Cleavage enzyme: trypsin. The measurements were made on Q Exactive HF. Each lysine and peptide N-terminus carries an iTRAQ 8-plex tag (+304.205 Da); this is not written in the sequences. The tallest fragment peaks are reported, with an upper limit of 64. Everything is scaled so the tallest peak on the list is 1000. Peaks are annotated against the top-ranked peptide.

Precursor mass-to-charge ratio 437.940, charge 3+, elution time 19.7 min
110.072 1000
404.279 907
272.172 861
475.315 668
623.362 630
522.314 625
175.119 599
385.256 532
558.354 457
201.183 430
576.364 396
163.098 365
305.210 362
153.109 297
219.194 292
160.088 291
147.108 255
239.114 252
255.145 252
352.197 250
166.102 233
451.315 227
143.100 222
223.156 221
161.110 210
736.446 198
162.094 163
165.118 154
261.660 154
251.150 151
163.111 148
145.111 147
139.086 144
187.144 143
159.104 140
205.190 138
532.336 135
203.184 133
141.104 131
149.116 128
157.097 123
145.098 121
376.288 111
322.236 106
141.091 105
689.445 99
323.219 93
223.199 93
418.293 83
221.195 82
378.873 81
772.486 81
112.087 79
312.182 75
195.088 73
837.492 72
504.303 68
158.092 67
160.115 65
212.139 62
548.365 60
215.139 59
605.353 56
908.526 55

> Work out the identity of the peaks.
y1 +R 175.119; y2 +P 272.172; y3 +I 385.256; y4 +H 522.314; y4^2 261.660; y5 +T 623.362; y5^2 312.182; y6 +L 736.446; y7 +T 837.492; y8 +A 908.526; b1 +V 404.279; b2 +A 475.315; b3 +T 576.364; b4 +L 689.445; y1-17 158.092; y2-17 255.145; y4-18 504.303; y5-18 605.353; b3-18 558.354; b5-18 772.486; a1 376.288; a3 548.365; int(TL-28) 187.144; int(TL) 215.139; int(HI-28) 223.156; int(TH) 239.114; int(HI) 251.150; int(LTH) 352.197; imm(H) 110.072; imm(R-17) 112.087; whole tag 305.210

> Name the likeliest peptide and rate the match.
VATLTHIPR
Confidence: 99%

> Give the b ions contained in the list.
b1, b2, b3 and b4.

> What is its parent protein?
NADH dehydrogenase [ubiquinone] 1 alpha subcomplex subunit 10, mitochondrial (A0A3Q1EU96), residues 304 to 312.

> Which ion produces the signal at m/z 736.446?
The peak at m/z 736.446 belongs to y6, i.e. the last 6 residues (LTHIPR), charge 1+.